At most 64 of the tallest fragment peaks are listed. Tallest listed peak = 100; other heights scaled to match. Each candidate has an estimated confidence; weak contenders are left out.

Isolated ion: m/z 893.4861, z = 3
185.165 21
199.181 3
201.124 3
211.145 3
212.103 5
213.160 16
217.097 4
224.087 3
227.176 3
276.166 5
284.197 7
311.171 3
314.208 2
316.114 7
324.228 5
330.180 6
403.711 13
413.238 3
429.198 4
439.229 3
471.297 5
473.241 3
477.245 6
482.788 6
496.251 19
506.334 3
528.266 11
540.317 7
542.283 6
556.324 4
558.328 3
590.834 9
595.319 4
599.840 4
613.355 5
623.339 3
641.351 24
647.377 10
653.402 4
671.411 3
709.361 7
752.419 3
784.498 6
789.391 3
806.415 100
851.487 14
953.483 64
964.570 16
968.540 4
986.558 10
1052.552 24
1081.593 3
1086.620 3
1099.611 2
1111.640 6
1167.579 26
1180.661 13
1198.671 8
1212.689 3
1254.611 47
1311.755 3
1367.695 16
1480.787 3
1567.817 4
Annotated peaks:
185.165 a2
199.181 int(LL-CO)
201.124 int(SL)
211.145 int(IP)
212.103 int(PN)
213.160 b2
227.176 int(LL)
276.166 y2
284.197 b3
311.171 int(PNV)
314.208 int(SLL)
316.114 int(AED)
324.228 int(IPL)
403.711 y7++
413.238 b4
429.198 int(AEDI)
439.229 y3
471.297 int(PLLF)
477.245 y8++
496.251 y4
528.266 b5
558.328 int(PLLFS)
595.319 y5
613.355 a6
623.339 b6-H2O
641.351 b6
671.411 int(PLLFSL)
709.361 y6
789.391 y7-NH3
806.415 y7
851.487 b8
953.483 y8
964.570 b9
1052.552 y9
1111.640 b10
1167.579 y10
1180.661 b11-H2O
1198.671 b11
1254.611 y11
1311.755 b12
1367.695 y12
1480.787 y13
1567.817 y14
Leading candidate: LVAEDIPLLFSLLSDVFPNVGYTR [99%]
Modified residues: none | Chemical formula: C126H196N28O36 | Precursor error: -0.1 ppm | Backbone bonds with an ion: 20 of 23 | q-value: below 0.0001 | Protein match: Dynein heavy chain, cytoplasmic (Dhc64C, P37276) | Residues: 2135-2158 | Residues whose order the peaks leave open: L1-V2, P7-L8, T23-R24

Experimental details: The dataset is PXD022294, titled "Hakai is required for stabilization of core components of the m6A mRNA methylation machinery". Derived from Drosophila melanogaster. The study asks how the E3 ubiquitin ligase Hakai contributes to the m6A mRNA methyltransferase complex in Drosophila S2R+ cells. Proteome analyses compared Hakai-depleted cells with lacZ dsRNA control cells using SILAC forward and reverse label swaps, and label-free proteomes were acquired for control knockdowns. Experimental condition: strain: S2R+; material: cells; genotype: control knockdown (lacZ dsRNA). The sample was digested using trypsin. The instrument was Q Exactive Plus, and the fragmentation method was HCD.